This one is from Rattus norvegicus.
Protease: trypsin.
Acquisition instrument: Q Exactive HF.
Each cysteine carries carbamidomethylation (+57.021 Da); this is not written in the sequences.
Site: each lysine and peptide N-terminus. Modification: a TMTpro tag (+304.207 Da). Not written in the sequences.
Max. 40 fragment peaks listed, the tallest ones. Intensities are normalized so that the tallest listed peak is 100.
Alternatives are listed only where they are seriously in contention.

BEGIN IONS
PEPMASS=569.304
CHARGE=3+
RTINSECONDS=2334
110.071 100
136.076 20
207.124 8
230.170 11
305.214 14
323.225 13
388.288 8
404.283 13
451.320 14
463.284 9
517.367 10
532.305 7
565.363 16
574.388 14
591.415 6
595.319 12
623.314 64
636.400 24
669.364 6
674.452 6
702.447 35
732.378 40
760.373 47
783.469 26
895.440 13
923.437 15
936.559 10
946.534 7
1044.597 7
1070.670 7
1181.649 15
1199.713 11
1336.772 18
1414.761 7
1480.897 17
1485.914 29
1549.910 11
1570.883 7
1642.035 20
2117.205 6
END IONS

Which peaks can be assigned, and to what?
451.32 y1, 565.36 y2, 636.40 y3, 783.47 y4, 946.53 y5, 463.28 b2, 623.31 b3, 760.37 b4, 923.44 b5, 595.32 a3, 732.38 a4, 895.44 a5, 110.07 imm. H, 136.08 imm. Y, 305.21 tag ion

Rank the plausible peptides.
GTCHYFANK, probability 99%

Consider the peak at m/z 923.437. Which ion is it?
You are looking at b5 at m/z 923.437, which corresponds to the first 5 residues (GTCHY), charge 1+.

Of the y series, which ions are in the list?
y1, y2, y3, y4 and y5.